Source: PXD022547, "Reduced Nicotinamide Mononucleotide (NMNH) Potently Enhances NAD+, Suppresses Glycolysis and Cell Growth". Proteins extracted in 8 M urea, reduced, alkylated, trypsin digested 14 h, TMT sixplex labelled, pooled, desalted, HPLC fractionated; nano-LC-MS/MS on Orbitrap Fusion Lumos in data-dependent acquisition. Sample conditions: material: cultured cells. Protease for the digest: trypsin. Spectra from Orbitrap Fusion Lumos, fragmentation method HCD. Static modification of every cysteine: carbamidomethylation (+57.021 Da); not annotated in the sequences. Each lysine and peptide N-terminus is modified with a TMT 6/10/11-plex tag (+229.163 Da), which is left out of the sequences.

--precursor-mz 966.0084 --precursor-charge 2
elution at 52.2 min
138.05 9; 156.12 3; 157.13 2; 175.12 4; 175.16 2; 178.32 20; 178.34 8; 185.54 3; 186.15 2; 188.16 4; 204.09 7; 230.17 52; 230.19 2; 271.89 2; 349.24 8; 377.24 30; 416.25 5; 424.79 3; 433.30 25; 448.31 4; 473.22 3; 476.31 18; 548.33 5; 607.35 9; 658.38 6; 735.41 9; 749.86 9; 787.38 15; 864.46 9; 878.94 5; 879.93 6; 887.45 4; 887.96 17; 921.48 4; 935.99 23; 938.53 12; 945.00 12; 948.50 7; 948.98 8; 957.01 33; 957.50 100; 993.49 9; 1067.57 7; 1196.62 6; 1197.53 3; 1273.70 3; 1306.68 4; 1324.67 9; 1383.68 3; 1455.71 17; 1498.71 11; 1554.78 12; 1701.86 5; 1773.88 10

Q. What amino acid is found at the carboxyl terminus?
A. K, that is, lysine.

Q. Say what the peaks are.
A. {"y2": 433.30, "y3": 548.33, "y6": 938.53, "y7": 1067.57, "y8": 1196.62, "y9": 1324.67, "y10": 1455.71, "y11": 1554.78, "b1": 377.24, "b2": 476.31, "b3": 607.35, "b4": 735.41, "b5": 864.46, "b6": 993.49, "b10": 1498.71, "b10 2+": 749.86, "a1": 349.24, "a2": 448.31, "precursor-H2O 2+": 957.01, "precursor-NH3 2+": 957.50, "intact tag": 230.17}

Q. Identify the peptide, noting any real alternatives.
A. FVMQEEFSRDGK (0.99)

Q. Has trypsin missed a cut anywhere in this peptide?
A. 1 skipped, after R9.

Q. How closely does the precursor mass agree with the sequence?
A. Since the calculated m/z is 966.0085, the error works out to -0.1 ppm.

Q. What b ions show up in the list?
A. b1, b2, b3, b4, b5, b6 and b10.

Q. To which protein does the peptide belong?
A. Protein disulfide-isomerase A3 (PDIA3, P30101), residues 336 to 347.